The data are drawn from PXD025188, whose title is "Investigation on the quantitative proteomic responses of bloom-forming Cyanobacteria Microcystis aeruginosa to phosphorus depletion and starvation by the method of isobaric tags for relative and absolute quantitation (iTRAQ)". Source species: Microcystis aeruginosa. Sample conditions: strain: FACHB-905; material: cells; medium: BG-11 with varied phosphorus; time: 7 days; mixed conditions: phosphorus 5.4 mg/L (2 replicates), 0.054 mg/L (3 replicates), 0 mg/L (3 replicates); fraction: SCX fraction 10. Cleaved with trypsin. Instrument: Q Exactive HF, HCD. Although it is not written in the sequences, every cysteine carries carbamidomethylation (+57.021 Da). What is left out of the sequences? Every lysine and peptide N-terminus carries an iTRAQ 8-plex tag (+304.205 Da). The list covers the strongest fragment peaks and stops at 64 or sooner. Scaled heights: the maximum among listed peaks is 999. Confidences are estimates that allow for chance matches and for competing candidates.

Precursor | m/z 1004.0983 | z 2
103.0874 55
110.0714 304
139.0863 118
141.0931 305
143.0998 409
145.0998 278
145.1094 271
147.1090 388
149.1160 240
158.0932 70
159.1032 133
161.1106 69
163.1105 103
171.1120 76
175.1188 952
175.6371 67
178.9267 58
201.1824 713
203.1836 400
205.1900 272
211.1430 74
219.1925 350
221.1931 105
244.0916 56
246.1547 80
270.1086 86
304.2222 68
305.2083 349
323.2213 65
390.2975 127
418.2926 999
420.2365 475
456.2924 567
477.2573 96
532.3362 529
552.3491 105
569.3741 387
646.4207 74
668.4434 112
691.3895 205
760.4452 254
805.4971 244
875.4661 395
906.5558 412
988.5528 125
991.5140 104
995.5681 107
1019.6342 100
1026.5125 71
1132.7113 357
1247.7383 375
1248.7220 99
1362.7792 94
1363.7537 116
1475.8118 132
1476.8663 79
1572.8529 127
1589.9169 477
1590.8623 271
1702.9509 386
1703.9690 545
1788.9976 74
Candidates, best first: {"INIDDLITHVLPLAR": 0.99}
Molecular formula: C84[13C]7H155N24[15N]O25
Error: -0.5 ppm
Intensity explained: 51%
Cleavages seen: 13 of 14
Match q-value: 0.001
From protein: S-(hydroxymethyl)glutathione dehydrogenase (MAE_21280, B0JFU5)
Residues: 335-349
Organism: Microcystis aeruginosa
Annotated peaks: 110.0714: imm(H), 158.0932: y1-NH3, 175.1188: y1, 211.1430: internal LP, 246.1547: y2, 305.2083: intact tag, 390.2975: a1, 418.2926: b1, 456.2924: y4, 532.3362: b2, 552.3491: y5-NH3, 569.3741: y5, 668.4434: y6, 760.4452: b4, 805.4971: y7, 875.4661: b5, 906.5558: y8, 988.5528: b6, 995.5681: p-NH3++, 1019.6342: y9, 1132.7113: y10, 1247.7383: y11, 1362.7792: y12, 1572.8529: y14-NH3, 1589.9169: y14